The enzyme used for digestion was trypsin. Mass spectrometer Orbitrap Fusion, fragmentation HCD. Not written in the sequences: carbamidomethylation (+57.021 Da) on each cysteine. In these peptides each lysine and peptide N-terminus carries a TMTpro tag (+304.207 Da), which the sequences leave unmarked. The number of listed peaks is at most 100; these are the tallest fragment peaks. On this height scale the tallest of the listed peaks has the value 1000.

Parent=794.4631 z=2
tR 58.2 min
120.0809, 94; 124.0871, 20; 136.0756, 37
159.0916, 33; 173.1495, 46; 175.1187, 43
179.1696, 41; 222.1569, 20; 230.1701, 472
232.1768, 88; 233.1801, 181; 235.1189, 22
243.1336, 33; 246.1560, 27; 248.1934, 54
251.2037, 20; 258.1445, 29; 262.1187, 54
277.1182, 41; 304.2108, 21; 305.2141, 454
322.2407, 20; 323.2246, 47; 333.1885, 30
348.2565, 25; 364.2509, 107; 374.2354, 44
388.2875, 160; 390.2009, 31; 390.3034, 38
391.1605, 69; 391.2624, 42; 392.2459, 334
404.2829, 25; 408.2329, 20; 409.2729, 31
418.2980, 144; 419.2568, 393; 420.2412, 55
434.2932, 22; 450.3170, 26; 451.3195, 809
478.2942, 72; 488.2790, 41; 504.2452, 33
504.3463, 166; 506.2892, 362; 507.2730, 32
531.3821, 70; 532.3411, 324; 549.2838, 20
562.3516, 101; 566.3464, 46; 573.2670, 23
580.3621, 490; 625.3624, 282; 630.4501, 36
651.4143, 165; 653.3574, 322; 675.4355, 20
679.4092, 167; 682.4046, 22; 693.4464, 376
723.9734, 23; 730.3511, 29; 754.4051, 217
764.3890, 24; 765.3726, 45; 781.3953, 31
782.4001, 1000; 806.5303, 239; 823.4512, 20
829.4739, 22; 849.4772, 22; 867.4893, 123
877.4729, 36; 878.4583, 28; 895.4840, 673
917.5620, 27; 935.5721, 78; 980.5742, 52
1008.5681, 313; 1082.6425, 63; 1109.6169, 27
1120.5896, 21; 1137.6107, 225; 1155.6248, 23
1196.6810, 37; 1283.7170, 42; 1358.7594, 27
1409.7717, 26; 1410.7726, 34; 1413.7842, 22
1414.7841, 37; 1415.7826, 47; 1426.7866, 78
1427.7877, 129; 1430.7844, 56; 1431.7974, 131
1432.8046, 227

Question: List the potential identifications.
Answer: SNFELLEK
ID confidence: 0.99

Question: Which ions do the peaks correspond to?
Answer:
| m/z | ion |
|---|---|
| 120.0809 | Imm-F |
| 243.1336 | EL internal |
| 262.1187 | NF internal |
| 277.1182 | FE internal |
| 305.2141 | whole tag |
| 364.2509 | a1 |
| 390.2009 | FEL internal |
| 391.1605 | NFE internal |
| 392.2459 | b1 |
| 434.2932 | y1-NH3 |
| 451.3195 | y1 |
| 478.2942 | a2 |
| 488.2790 | b2-H2O |
| 504.2452 | NFEL internal |
| 506.2892 | b2 |
| 562.3516 | y2-H2O |
| 580.3621 | y2 |
| 625.3624 | a3 |
| 653.3574 | b3 |
| 675.4355 | y3-H2O |
| 693.4464 | y3 |
| 754.4051 | a4 |
| 764.3890 | b4-H2O |
| 765.3726 | b4-NH3 |
| 782.4001 | b4 |
| 806.5303 | y4 |
| 867.4893 | a5 |
| 877.4729 | b5-H2O |
| 878.4583 | b5-NH3 |
| 895.4840 | b5 |
| 917.5620 | y5-H2O |
| 935.5721 | y5 |
| 980.5742 | a6 |
| 1008.5681 | b6 |
| 1082.6425 | y6 |
| 1109.6169 | a7 |
| 1120.5896 | b7-NH3 |
| 1137.6107 | b7 |
| 1196.6810 | y7 |